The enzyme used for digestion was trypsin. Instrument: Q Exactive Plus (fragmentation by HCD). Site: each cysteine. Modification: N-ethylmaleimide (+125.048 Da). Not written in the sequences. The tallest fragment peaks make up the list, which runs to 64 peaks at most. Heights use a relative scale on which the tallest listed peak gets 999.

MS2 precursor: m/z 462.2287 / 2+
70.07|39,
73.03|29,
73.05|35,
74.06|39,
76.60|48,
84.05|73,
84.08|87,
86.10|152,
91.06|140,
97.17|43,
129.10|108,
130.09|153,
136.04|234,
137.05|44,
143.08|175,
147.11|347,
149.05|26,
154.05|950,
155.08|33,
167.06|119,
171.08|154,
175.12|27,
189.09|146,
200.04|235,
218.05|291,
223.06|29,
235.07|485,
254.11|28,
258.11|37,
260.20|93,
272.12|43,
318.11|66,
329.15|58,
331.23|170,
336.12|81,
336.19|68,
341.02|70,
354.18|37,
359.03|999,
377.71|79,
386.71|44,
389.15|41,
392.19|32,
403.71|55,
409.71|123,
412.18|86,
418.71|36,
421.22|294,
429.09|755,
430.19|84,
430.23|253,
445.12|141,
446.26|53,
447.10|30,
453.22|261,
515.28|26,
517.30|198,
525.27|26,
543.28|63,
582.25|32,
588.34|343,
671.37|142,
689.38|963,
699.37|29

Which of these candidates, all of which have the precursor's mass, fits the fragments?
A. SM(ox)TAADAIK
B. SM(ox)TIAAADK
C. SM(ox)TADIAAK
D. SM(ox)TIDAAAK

Answer: A, SM(ox)TAADAIK.

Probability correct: 0.99
Peak labels: 689.38 -> y(7), 235.07 -> b(2), 147.11 -> y(1), 588.34 -> y(6), 453.22 -> prec-H2O^2, 430.23 -> prec-CH4SO^2, 517.30 -> y(5), 331.23 -> y(3), 171.08 -> b(2)-CH4SO, 130.09 -> y(1)-NH3, 86.10 -> imm. L/I, 671.37 -> y(7)-H2O, 409.71 -> y(8)-H2O^2, 129.10 -> y(1)-H2O, 260.20 -> y(2), 84.08 -> imm. K-NH3, 336.12 -> b(3), 336.19 -> y(7)-H2O^2, 318.11 -> b(3)-H2O, 329.15 -> internal AADA, 446.26 -> y(4), 386.71 -> y(8)-CH4SO^2, 272.12 -> b(3)-CH4SO, 389.15 -> b(4)-H2O, 74.06 -> imm. T, 258.11 -> internal AAD, 418.71 -> y(8)^2